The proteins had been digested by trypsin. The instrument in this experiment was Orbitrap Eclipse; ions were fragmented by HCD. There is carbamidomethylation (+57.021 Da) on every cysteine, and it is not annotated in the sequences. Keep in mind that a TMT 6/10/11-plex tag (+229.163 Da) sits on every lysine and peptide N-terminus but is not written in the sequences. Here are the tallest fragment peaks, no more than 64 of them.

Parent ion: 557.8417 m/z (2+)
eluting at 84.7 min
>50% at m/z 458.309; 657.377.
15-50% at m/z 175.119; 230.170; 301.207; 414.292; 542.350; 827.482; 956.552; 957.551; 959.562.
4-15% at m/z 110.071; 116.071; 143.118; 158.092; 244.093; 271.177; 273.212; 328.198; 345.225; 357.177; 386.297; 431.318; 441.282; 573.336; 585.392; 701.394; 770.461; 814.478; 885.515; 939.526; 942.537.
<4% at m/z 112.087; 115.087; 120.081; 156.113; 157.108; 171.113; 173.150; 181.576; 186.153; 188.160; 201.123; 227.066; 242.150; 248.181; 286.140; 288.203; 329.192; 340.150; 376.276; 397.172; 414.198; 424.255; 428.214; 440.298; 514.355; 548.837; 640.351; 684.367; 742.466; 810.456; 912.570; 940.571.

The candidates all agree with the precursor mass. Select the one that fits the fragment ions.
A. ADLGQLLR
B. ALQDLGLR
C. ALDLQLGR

Candidate B.

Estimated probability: 0.99
Explained peaks:
175.119,y1
288.203,y2
345.225,y3
458.309,y4
573.336,y5
701.394,y6
814.478,y7
301.207,b1
414.292,b2
542.350,b3
657.377,b4
770.461,b5
827.482,b6
940.571,b7
157.108,y1-H2O
158.092,y1-NH3
271.177,y2-NH3
328.198,y3-NH3
440.298,y4-H2O
441.282,y4-NH3
684.367,y6-NH3
640.351,b4-NH3
810.456,b6-NH3
273.212,a1
386.297,a2
514.355,a3
742.466,a5
912.570,a7
548.837,prec-H2O^2
143.118,int. LG-CO
171.113,int. LG
242.150,int. LQ
244.093,int. QD
286.140,int. DLG
357.177,int. LQD
414.198,int. QDLG
112.087,imm. R-NH3
230.170,intact tag